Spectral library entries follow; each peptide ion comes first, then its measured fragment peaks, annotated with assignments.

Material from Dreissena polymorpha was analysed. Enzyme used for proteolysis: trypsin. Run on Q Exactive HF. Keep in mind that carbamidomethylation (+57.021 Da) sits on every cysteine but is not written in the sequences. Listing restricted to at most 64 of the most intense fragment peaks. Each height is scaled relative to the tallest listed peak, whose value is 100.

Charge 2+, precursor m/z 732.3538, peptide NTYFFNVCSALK
#1 101.0712 4
#2 102.0551 3
#3 110.0717 28
#4 120.0810 57 (immonium F)
#5 126.0552 4
#6 129.0660 10
#7 129.1024 31 (y1-H2O)
#8 130.0655 8
#9 130.0867 8 (y1-NH3)
#10 133.0433 9 (immonium C(cam))
#11 136.0757 100 (immonium Y)
#12 143.0817 19
#13 143.1179 3
#14 147.1129 16 (y1)
#15 159.0767 4 (int. SA)
#16 159.0918 15
#17 171.0764 17
#18 171.1128 13
#19 173.1288 4
#20 175.1193 20
#21 183.1492 4
#22 188.1033 34 (a2)
#23 197.1282 4
#24 198.0878 16 (b2-H2O)
#25 201.1225 9
#26 214.0972 10
#27 215.1374 3
#28 216.0981 35 (b2)
#29 237.1227 9
#30 242.1489 4
#31 244.1647 4
#32 245.1290 4
#33 260.1965 4 (y2)
#34 262.1181 4 (int. FN)
#35 272.1342 8
#36 283.1442 15 (int. YF-CO)
#37 311.1369 4 (int. YF)
#38 311.1729 3
#39 319.1066 11 (int. CSA)
#40 333.1538 4
#41 334.1394 8
#42 361.1491 14 (b3-H2O)
#43 379.1605 16 (b3)
#44 409.1859 7 (int. FFN)
#45 418.2649 12 (y4)
#46 578.2971 29 (y5)
#47 677.3651 12 (y6)
#48 679.3284 3
#49 712.3016 4
#50 778.4058 4
#51 791.4103 19 (y7)
#52 891.4535 3
#53 902.3277 9
#54 909.4073 4
#55 938.4767 37 (y8)
#56 958.5201 12
#57 959.5380 15
#58 1013.3522 3
#59 1014.3572 3
#60 1048.5208 4
#61 1085.5537 27 (y9)
#62 1118.5800 3
#63 1136.6199 3
#64 1248.6130 12 (y10)
Confidence: very high

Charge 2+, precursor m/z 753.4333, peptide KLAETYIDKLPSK
#1 110.0715 70
#2 120.0806 18
#3 129.1022 100 (y1-H2O)
#4 130.0863 7 (y1-NH3)
#5 136.0759 10 (immonium Y)
#6 143.1185 7
#7 147.1128 21 (y1)
#8 155.0811 5
#9 166.0620 8
#10 169.1330 5
#11 175.1187 22
#12 198.0877 17
#13 213.7389 14
#14 213.7629 15
#15 216.0990 5
#16 216.1339 6 (y2-H2O)
#17 223.1550 6
#18 234.1453 20 (y2)
#19 251.1501 30
#20 301.1870 22
#21 313.1871 7 (y3-H2O)
#22 329.1818 7
#23 331.1973 76 (y3)
#24 364.2326 5
#25 444.2802 8 (y4)
#26 508.2717 6
#27 690.3249 19
#28 734.3977 8
#29 934.4902 27 (b8)
#30 947.9409 7
#31 1004.4875 7
#32 1005.4968 8
#33 1014.5449 57
#34 1015.5333 19
#35 1062.5759 6 (b9)
#36 1064.6038 7 (y9)
#37 1157.6508 8 (b10-H2O)
#38 1175.6621 21 (b10)
#39 1177.6166 10
#40 1178.5981 7
#41 1264.6847 9 (y11)
Confidence: very high